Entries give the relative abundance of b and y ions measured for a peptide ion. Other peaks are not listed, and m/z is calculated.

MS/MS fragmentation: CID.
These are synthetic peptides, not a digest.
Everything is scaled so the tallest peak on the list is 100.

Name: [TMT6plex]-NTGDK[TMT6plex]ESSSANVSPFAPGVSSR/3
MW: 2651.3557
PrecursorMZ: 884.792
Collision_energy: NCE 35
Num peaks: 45
344.213 3 b1
349.183 2 y3
445.261 3 b2
459.246 2 y9^2
487.787 5 b5^2
502.282 1 b3
502.762 2 y10^2
505.273 1 y5
552.296 11 y11^2
595.825 3 b7^2
602.326 33 y6
617.309 43 b4
639.341 7 b8^2
673.363 15 y7
682.857 19 b9^2
718.375 22 b10^2
775.397 100 b11^2
820.431 7 y8
824.931 84 b12^2
839.905 1 y17^2
868.447 75 b13^2
917.484 72 y9
974.567 2 b5
990.507 24 b15^2
1004.516 61 y10
1018.534 73 y18^2
1026.026 35 b16^2
1074.552 2 b17^2
1076.048 3 y19^2
1103.610 18 b6
1104.558 12 y20^2
1152.597 4 b19^2
1155.082 9 y21^2
1190.642 2 b7
1196.113 1 b20^2
1217.627 15 y12
1239.629 9 b21^2
1288.664 5 y13
1364.706 2 b9
1375.696 4 y14
1435.743 2 b10
1462.729 3 y15
1549.786 8 b11
1648.854 2 b12
1735.886 2 b13

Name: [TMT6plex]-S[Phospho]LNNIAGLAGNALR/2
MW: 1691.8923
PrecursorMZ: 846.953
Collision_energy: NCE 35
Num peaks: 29
288.203 5 y2
359.240 9 y3
386.227 1 y8^2
397.169 24 b1
421.746 1 y9^2
473.283 11 y4
478.288 2 y10^2
510.253 4 b2
530.305 54 y5
601.342 69 y6
624.296 22 b3
648.873 2 y13^2
714.426 24 y7
738.339 30 b4
771.447 100 y8
842.484 3 y9
851.423 4 b5
922.460 39 b6
955.568 47 y10
979.481 12 b7
1069.611 39 y11
1092.565 44 b8
1163.602 27 b9
1183.654 44 y12
1220.624 5 b10
1296.738 55 y13
1334.667 9 b11
1405.704 10 b12
1518.788 17 b13

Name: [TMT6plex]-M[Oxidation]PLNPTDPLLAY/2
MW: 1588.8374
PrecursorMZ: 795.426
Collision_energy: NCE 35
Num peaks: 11
377.206 8 b1
576.339 48 y5
587.342 16 b3
691.366 8 y6
701.385 40 b4
889.467 24 y8
899.486 8 b6
1003.509 12 y9
1014.513 100 b7
1213.646 4 y11
1224.650 12 b9

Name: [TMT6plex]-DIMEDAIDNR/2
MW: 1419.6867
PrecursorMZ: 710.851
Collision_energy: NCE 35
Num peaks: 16
289.162 50 y2
345.197 13 b1
404.189 2 y3
458.281 6 b2
588.310 64 y5
589.322 12 b3
703.337 9 y6
718.364 8 b4
832.380 7 y7
833.391 82 b5
904.428 13 b6
963.420 9 y8
1017.512 12 b7
1076.504 11 y9
1132.539 100 b8
1246.582 6 b9

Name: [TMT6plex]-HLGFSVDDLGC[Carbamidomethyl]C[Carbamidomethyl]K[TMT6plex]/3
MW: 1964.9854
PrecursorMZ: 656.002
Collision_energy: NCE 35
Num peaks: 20
269.171 3 b3^2
377.183 31 y4^2
537.335 67 b3
548.752 4 y7^2
635.835 56 b10^2
641.802 4 y9^2
684.403 7 b4
696.337 37 y3
715.850 44 b11^2
753.359 100 y4
771.435 3 b5
795.866 19 b12^2
866.443 10 y5
870.503 6 b6
981.469 7 y6
985.530 6 b7
1096.496 7 y7
1100.557 9 b8
1213.641 10 b9
1270.663 6 b10

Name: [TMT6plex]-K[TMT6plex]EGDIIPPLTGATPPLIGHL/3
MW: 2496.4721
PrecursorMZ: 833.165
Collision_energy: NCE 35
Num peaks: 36
269.161 2 y2
326.182 3 y3
358.739 2 b2^2
439.266 2 y4
444.763 39 b4^2
501.305 13 b5^2
557.847 39 b6^2
587.428 1 b1
606.374 7 b7^2
643.877 2 y13^2
649.403 2 y6
654.900 1 b8^2
692.403 100 y14^2
711.442 8 b9^2
716.471 1 b2
746.456 21 y7
748.945 2 y15^2
761.966 4 b10^2
790.477 6 b11^2
847.504 4 y8
863.001 1 y17^2
876.519 22 b13^2
888.519 4 b4
918.541 2 y9
975.562 7 y10
1001.603 9 b5
1030.114 4 b16^2
1076.610 5 y11
1086.656 6 b17^2
1114.687 79 b6
1115.167 43 b18^2
1189.694 1 y12
1286.747 5 y13
1383.799 17 y14
1609.968 2 y16
1752.031 2 b13

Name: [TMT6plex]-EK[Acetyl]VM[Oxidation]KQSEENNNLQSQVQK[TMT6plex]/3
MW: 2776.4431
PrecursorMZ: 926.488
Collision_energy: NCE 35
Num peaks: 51
314.697 1 b3^2
359.213 2 b1
376.276 37 y1
452.262 1 b5^2
473.780 5 y6^2
504.334 60 y2
516.292 1 b6^2
529.318 3 b2
530.322 2 y7^2
559.807 2 b7^2
587.343 4 y8^2
603.403 41 y3
624.329 3 b8^2
628.387 6 b3
644.365 4 y9^2
688.850 5 b9^2
701.386 10 y10^2
731.461 32 y4
745.872 9 b10^2
765.907 9 y11^2
775.422 3 b4
802.893 13 b11^2
818.493 100 y5
830.429 3 y12^2
859.914 17 b12^2
873.945 13 y13^2
903.517 18 b5
916.456 10 b13^2
937.974 3 y14^2
946.552 47 y6
980.486 34 b14^2
1002.021 3 y15^2
1024.002 9 b15^2
1031.576 7 b6
1059.636 17 y7
1075.539 1 y16^2
1088.031 22 b16^2
1118.608 5 b7
1137.565 50 b17^2
1173.679 11 y8
1201.595 16 b18^2
1210.126 1 y18^2
1247.650 6 b8
1287.722 6 y9
1376.693 5 b9
1401.765 4 y10
1490.736 3 b10
1530.807 2 y11
1604.779 2 b11
1718.822 2 b12
1831.906 1 b13

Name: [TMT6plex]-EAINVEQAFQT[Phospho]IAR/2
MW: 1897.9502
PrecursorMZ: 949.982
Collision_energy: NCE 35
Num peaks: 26
359.213 48 b1
430.250 22 b2
443.713 6 y7^2
507.742 2 y8^2
543.334 39 b3
572.263 4 y9^2
657.377 27 b4
668.313 4 y5
678.819 2 y11^2
735.361 7 y12^2
756.445 45 b5
815.381 40 y6
885.488 66 b6
886.418 100 y7
1013.547 34 b7
1014.477 18 y8
1084.584 32 b8
1143.519 13 y9
1231.652 25 b9
1242.588 7 y10
1356.631 14 y11
1359.711 15 b10
1469.715 7 y12
1540.725 9 b11
1653.809 2 b12
1724.846 13 b13

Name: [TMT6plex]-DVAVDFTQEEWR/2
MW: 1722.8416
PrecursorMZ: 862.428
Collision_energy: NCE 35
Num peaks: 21
345.197 28 b1
361.198 20 y2
444.266 18 b2
490.241 8 y3
515.303 29 b3
614.371 22 b4
619.283 3 y4
729.398 97 b5
747.342 6 y5
848.390 8 y6
876.466 10 b6
977.514 12 b7
995.458 100 y7
1105.573 7 b8
1110.485 26 y8
1209.553 15 y9
1234.615 16 b9
1280.591 27 y10
1363.658 32 b10
1379.659 17 y11
1549.737 5 b11

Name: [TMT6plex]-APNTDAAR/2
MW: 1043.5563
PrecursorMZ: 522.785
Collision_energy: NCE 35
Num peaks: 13
175.119 17 y1
301.207 24 b1
317.193 72 y3
398.260 1 b2
432.220 2 y4
512.303 7 b3
533.268 1 y5
613.351 3 b4
647.311 2 y6
728.378 100 b5
744.363 49 y7
799.415 11 b6
870.452 19 b7

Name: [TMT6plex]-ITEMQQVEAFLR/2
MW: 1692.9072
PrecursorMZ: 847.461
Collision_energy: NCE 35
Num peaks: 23
288.203 11 y2
343.254 58 b1
435.271 11 y3
444.302 26 b2
506.309 74 y4
561.292 5 y9^2
573.345 58 b3
635.351 21 y5
676.337 16 y11^2
704.385 58 b4
734.420 26 y6
832.444 100 b5
862.478 21 y7
960.502 58 b6
990.537 26 y8
1059.571 32 b7
1121.577 63 y9
1188.613 74 b8
1250.620 37 y10
1259.650 26 b9
1351.667 95 y11
1406.719 26 b10
1519.803 26 b11

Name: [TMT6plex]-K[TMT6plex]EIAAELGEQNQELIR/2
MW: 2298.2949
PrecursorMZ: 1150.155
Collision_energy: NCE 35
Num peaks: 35
401.287 9 y3
530.330 6 y4
587.428 45 b1
600.323 2 y10^2
635.892 3 b8^2
658.388 9 y5
700.414 8 b9^2
716.471 72 b2
764.443 11 b10^2
772.431 10 y6
792.423 1 y14^2
821.464 17 b11^2
829.555 54 b3
856.944 2 y15^2
885.494 17 b12^2
900.592 100 b4
950.015 30 b13^2
971.629 51 b5
1006.557 34 b14^2
1029.532 10 y8
1063.099 24 b15^2
1086.554 62 y9
1100.672 93 b6
1199.638 82 y10
1213.756 38 b7
1270.777 19 b8
1328.680 32 y11
1399.820 87 b9
1470.755 62 y13
1527.878 12 b10
1583.839 45 y14
1641.921 10 b11
1712.881 32 y15
1769.980 7 b12
1899.022 13 b13

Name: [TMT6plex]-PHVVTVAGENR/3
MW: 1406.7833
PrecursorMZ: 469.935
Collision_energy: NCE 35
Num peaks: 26
175.119 7 y1
232.645 10 b2^2
273.635 3 y5^2
282.179 59 b3^2
289.162 21 y2
323.169 6 y6^2
327.223 1 b1
331.713 70 b4^2
373.693 42 y7^2
382.237 47 b5^2
418.204 21 y3
423.227 93 y8^2
431.771 40 b6^2
475.226 51 y4
495.800 12 b8^2
541.291 2 y10^2
546.263 100 y5
560.322 14 b9^2
563.350 29 b3
617.343 4 b10^2
645.331 29 y6
662.419 16 b4
746.379 56 y7
763.466 6 b5
845.448 11 y8
862.535 2 b6